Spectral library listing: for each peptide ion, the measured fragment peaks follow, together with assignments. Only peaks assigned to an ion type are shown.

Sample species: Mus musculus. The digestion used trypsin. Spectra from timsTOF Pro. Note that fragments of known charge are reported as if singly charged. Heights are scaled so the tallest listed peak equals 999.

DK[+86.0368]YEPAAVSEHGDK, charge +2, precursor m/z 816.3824
330.17 224 b2
493.23 280 b3
622.27 419 b4
672.29 180 y6
771.36 87 y7
842.40 103 y8
1010.49 999 y10
1139.54 234 y11
1516.73 126 y13
Confidence: very likely, 90%